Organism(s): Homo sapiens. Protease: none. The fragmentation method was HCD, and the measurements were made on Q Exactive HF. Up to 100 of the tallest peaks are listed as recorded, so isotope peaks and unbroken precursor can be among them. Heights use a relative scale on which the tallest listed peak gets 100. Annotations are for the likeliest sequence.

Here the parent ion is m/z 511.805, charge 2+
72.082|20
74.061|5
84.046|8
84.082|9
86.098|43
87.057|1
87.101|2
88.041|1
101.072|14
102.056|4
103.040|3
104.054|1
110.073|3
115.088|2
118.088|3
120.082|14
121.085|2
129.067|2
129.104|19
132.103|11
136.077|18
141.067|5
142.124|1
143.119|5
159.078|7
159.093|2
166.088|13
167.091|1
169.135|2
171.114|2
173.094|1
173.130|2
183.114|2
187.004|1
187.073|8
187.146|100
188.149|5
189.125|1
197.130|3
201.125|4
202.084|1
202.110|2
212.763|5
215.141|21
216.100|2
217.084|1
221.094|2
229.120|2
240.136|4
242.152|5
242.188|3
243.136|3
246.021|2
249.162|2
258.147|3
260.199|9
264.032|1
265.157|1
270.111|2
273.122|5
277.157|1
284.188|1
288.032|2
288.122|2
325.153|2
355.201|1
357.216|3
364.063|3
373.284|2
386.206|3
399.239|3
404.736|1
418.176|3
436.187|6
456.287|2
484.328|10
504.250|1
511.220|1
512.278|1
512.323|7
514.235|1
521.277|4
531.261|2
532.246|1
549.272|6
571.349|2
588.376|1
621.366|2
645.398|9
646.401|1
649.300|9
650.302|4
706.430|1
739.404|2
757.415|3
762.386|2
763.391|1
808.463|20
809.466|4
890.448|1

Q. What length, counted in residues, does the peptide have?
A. 9 amino acid residues.

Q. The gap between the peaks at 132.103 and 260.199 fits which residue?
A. Gap 128.096: lysine (K), residue mass 128.095.

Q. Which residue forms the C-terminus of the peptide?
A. Leucine or isoleucine (L/I).

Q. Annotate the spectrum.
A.
74.061,a1+
84.046,Q-NH3 immonium
84.082,K-NH3 immonium
86.098,L/I immonium
87.101,L/I immonium isotope
101.072,Q immonium
132.103,y1+
136.077,Y immonium
187.146,a2+
188.149,a2+ isotope
197.130,b2-H2O+
215.141,b2+
216.100,internal SQ
221.094,internal YG
242.152,internal QI
242.188,y2-H2O+
249.162,internal LY-CO
260.199,y2+
273.122,internal GSQ
277.157,internal LY
373.284,y3+
386.206,internal GSQI
404.736,y7++
436.187,internal YGSQ
504.250,b5-H2O+
571.349,y5-NH3+
588.376,y5+
645.398,y6+
646.401,y6+ isotope
808.463,y7+
809.466,y7+ isotope

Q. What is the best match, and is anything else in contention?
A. TLYGSQIKL (99%)

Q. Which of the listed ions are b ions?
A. b2.

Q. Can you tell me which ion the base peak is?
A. What appears at m/z 187.146 is a2+, namely the first 2 residues (TL), charge 1+, minus CO.

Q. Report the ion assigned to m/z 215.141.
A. The peak at m/z 215.141 is the ion b2+, which here means the first 2 residues (TL), charge 1+.

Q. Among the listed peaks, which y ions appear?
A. y1, y2, y3, y5, y6 and y7.